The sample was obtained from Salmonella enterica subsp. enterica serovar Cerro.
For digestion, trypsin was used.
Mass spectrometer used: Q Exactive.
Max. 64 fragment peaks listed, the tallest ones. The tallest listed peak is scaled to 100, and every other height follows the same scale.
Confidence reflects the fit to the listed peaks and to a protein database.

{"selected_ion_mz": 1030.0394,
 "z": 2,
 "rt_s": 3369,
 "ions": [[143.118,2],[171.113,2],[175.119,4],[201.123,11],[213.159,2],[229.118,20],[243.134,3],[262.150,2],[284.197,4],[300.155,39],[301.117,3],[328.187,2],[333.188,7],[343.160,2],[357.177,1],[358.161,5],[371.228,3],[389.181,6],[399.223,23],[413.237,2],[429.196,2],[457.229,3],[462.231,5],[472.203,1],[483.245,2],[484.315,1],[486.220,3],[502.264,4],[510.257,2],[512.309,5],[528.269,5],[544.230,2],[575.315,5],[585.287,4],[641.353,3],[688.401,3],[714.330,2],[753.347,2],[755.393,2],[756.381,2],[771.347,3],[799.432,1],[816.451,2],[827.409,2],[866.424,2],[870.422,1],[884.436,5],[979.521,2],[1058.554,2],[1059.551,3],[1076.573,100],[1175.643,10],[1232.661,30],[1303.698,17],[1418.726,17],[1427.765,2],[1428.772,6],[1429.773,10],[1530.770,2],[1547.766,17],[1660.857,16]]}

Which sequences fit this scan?
1. DIAVLEDAGVPYQLLEASR, 0.99

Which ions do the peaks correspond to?
y9 1076.573 | b3 300.155 | y11 1232.661 | b4 399.223 | b2 229.118 | y14 1547.766 | y12 1303.698 | y13 1418.726 | y15 1660.857 | a2 201.123 | y10 1175.643 | y3 333.188 | int PYQ 389.181 | int LED 358.161 | b5 512.309 | y5 575.315 | b9 884.436 | y4 462.231 | y1 175.119 | int PYQL 502.264 | int IAV 284.197 | y6 688.401 | a4 371.228 | y9-NH3 1059.551 | int LE 243.134 | b6 641.353 | int VLED 457.229 | y2 262.150 | y7 816.451 | int AVLE 413.237 | int AV 171.113 | b9-H2O 866.424 | y8 979.521 | y9-H2O 1058.554 | int VL 213.159 | b8 827.409 | int LEDA 429.196 | int DAGV 343.160 | int AV-CO 143.118 | b7 756.381 | a5 484.315 | y7-NH3 799.432

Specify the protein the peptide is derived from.
D-amino acid dehydrogenase (dadA, Q8Z687, Salmonella typhi), residues 153 to 171; it is shared, with other genes numbering 1.